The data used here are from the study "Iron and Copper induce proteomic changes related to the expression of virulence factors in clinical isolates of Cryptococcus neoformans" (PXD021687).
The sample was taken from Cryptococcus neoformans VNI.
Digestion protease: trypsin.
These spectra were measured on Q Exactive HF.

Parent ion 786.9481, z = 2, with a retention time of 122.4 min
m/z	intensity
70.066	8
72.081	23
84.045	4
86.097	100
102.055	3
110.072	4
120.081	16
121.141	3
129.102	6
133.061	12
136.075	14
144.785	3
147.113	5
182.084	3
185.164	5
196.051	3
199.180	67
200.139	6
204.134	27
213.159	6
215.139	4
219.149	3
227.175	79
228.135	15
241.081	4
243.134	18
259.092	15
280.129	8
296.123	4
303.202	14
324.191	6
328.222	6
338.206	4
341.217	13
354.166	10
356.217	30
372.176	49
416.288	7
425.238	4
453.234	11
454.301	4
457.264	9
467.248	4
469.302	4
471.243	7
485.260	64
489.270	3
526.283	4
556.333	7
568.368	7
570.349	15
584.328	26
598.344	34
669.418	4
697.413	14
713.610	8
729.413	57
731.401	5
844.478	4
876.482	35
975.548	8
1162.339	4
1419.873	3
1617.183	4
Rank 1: ILEELVFPSEIVGK (0.99)
Mods: none
Mass error: +0.4 ppm
Share of listed intensity explained: 81%
Bond coverage: 10 of 13
Precursor neutral mass: 1571.882 Da
Order not fixed by the main ion series: P8-E10
Fragment annotation:
mz,ion
86.097,L/I immonium
227.175,b2
199.180,a2
485.260,b4
729.413,y7
372.176,int. LEE
876.482,y8
598.344,b5
356.217,b3
204.134,y2
72.081,V immonium
243.134,int. LE
120.081,F immonium
259.092,int. EE
570.349,a5
303.202,y3
697.413,b6
354.166,int. LEE-H2O
457.264,a4
70.066,P immonium
975.548,y9
471.243,int. EELV
416.288,y4
213.159,int. LV
129.102,y1-H2O
328.222,a3
185.164,int. LV-CO
147.113,y1
241.081,int. EE-H2O
669.418,a6
467.248,b4-H2O
844.478,b7
338.206,b3-H2O
215.139,int. LE-CO
84.045,E-H2O immonium
526.283,int. PSEIV
102.055,E immonium
489.270,int. ELVF